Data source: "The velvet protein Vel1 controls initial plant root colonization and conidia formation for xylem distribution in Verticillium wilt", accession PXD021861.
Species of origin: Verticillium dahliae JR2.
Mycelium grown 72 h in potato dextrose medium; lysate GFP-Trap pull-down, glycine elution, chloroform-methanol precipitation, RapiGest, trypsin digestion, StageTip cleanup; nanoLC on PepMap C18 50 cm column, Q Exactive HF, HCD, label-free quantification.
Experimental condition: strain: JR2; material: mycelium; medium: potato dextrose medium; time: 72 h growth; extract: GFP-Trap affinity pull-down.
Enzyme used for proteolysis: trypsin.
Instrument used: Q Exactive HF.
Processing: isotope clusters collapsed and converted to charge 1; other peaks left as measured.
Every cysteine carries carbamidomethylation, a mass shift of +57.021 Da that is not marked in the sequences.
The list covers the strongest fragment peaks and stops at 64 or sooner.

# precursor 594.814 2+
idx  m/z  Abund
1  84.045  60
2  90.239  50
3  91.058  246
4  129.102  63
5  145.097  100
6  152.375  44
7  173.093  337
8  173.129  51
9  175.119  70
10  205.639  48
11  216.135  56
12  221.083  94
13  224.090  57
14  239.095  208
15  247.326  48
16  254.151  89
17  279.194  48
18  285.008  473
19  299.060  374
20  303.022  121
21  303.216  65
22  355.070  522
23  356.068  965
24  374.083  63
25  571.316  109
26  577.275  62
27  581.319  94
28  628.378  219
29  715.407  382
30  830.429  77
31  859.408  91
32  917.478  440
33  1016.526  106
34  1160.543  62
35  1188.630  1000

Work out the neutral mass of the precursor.
Multiplying (m/z − 1.00728) by 2 gives a neutral mass of 1187.613 Da.

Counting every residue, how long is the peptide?
The peptide is 11 residues long.

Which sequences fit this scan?
ATVSDSPLDRK, probability 99%

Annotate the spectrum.
129.102 y1-H2O, 145.097 a2, 173.093 b2, 254.151 b3-H2O, 303.216 y2, 628.378 y5, 715.407 y6, 830.429 y7, 917.478 y8, 1016.526 y9, 1188.630 p